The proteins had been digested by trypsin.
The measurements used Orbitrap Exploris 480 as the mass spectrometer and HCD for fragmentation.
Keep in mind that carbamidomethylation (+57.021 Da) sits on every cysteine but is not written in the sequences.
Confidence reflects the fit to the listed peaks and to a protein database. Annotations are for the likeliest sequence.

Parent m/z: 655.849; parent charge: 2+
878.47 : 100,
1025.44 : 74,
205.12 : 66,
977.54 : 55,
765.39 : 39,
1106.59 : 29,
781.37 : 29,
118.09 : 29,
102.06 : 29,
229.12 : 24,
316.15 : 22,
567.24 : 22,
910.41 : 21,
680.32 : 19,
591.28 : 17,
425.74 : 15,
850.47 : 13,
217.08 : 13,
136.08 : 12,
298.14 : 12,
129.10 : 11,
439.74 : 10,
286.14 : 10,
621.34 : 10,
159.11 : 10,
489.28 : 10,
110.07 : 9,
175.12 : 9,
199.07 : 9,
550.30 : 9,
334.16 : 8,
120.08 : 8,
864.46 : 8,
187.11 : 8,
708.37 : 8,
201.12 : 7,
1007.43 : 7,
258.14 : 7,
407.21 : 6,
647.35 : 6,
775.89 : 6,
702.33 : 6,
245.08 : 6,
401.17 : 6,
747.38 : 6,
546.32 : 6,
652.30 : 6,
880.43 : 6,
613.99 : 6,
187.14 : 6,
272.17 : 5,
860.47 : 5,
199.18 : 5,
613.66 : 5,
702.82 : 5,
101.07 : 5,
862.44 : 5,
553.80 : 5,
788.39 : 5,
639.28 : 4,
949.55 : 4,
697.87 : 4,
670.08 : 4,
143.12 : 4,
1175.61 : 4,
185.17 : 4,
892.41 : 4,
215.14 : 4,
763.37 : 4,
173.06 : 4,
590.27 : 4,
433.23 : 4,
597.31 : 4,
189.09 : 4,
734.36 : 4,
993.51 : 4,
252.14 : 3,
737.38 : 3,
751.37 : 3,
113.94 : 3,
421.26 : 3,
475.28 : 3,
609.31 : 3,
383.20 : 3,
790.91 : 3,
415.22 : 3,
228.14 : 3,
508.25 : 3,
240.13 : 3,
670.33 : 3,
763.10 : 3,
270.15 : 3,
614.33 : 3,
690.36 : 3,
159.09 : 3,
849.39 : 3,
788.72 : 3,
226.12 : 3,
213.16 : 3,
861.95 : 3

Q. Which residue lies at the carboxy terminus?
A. Valine (V).

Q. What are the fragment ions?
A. 102.06 (imm E), 110.07 (imm H), 118.09 (y1), 185.17 (int(IV-CO)), 187.11 (y2-H2O), 189.09 (int(ES-CO)), 199.07 (int(ES-H2O)), 199.18 (a2), 201.12 (int(VE-CO)), 205.12 (y2), 213.16 (int(IV)), 217.08 (int(ES)), 229.12 (int(VE)), 240.13 (int(SGI-H2O)), 258.14 (int(SGI)), 316.15 (y3-H2O), 334.16 (y3), 383.20 (b8^2), 415.22 (y4-H2O), 421.26 (b4), 433.23 (y4), 439.74 (b9^2), 489.28 (b10^2), 550.30 (b5), 553.80 (b11^2), 597.31 (b12^2), 621.34 (b6), 690.36 (y7), 708.37 (b7), 747.38 (b8-H2O), 765.39 (b8), 850.47 (a9), 860.47 (b9-H2O), 878.47 (b9), 949.55 (a10), 977.54 (b10), 1106.59 (b11), 1175.61 (b12-H2O)

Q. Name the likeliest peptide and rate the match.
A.
#1 ILGHEASGIVESV (firm)

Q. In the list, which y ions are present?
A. y1, y2, y3, y4 and y7.

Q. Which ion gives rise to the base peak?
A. That peak, m/z 878.47, is b9: the first 9 residues (ILGHEASGI), charge 1+.